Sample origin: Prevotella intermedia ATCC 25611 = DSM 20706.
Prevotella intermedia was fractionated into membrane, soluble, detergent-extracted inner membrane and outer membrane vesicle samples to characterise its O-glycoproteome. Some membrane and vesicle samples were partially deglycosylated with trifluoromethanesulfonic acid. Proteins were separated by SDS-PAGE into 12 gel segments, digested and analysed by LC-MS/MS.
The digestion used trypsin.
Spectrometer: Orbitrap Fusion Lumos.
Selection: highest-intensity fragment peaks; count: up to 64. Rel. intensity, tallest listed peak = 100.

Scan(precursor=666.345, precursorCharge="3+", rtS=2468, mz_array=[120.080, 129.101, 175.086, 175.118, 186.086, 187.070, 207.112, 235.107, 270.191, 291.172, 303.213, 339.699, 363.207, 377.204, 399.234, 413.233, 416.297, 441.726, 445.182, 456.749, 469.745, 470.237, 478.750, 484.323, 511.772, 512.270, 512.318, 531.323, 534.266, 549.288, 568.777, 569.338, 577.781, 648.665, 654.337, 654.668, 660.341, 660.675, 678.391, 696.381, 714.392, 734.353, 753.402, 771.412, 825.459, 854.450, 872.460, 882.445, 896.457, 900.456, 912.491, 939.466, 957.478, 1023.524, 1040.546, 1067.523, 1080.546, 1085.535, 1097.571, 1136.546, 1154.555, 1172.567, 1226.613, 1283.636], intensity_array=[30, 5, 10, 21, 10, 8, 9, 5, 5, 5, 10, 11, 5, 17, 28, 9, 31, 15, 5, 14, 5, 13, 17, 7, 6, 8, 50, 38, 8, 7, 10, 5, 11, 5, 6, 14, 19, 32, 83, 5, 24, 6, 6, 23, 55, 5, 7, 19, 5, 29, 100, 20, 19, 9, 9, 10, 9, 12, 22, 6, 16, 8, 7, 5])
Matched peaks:
120.080: immonium F
175.118: y1
186.086: internal GQ
187.070: internal GE
207.112: internal SF-CO
235.107: internal SF
270.191: b2
303.213: y2
339.699: y5++
377.204: b6-H2O++
399.234: b3
413.233: y6++
416.297: y3
441.726: b7-H2O++
456.749: y7++
470.237: b8-H2O++
484.323: a4
511.772: y8-H2O++
512.270: y8-NH3++
512.318: b4
531.323: y4
534.266: b9-H2O++
549.288: y9++
577.781: b10-H2O++
660.341: precursor-H2O+++
660.675: precursor-NH3+++
678.391: y5
696.381: b5-H2O
714.392: b5
734.353: y12-H2O++
753.402: b6-H2O
771.412: b6
825.459: y6
872.460: a7
882.445: b7-H2O
900.456: b7
912.491: y7
939.466: b8-H2O
957.478: b8
1023.524: y8-NH3
1040.546: y8
1067.523: b9-H2O
1080.546: y9-NH3
1085.535: b9
1097.571: y9
1154.555: b10-H2O
1172.567: b10
1226.613: y10
1283.636: y11
Peptide call: RIELW[Oxidation]GEGQSFFDIKR
ID confidence: 0.90
Modifications: oxidation on W5
Share of listed intensity explained: 90%
Stretches of unproven order: R1-I2